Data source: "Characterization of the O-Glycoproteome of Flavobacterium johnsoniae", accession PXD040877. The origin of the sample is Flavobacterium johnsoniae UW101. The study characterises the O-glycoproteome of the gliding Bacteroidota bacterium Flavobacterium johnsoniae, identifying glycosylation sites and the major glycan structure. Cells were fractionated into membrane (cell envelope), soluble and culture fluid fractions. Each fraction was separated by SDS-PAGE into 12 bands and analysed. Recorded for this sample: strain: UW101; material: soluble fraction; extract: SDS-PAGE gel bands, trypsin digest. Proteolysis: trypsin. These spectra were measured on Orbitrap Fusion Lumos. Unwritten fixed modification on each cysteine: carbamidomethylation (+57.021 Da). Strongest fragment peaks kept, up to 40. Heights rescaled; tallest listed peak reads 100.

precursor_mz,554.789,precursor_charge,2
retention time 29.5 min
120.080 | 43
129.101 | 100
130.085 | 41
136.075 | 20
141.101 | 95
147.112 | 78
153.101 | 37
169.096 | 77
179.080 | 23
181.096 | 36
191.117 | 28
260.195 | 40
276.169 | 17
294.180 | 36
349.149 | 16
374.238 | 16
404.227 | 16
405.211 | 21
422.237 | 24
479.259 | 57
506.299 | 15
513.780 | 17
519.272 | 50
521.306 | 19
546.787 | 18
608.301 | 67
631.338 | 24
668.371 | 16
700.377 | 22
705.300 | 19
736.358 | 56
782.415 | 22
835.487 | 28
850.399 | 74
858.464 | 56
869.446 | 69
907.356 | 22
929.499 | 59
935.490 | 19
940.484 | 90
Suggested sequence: APASNFVQFK, 99%
Modified residues: none | Elemental formula: C52H77N13O14 | Theoretical neutral mass: 1107.5713 Da | Matched intensity: 52% | Bond coverage: 9 of 9 | Source protein: beta-N-acetylhexosaminidase (Fjoh_2039, A5FIA4) | Neutral mass: 1107.563 Da | Order not shown by the fragments: none
Explained peaks: imm. F 120.08; y1-H2O 129.10; y1-NH3 130.09; a2 141.10; y1 147.11; b2 169.10; y2-H2O 276.17; y2 294.18; internal-SNF 349.15; y3-H2O 404.23; y3-NH3 405.21; y3 422.24; y9^2 519.27; y4 521.31; y5 668.37; y6 782.42; y7 869.45; y8 940.48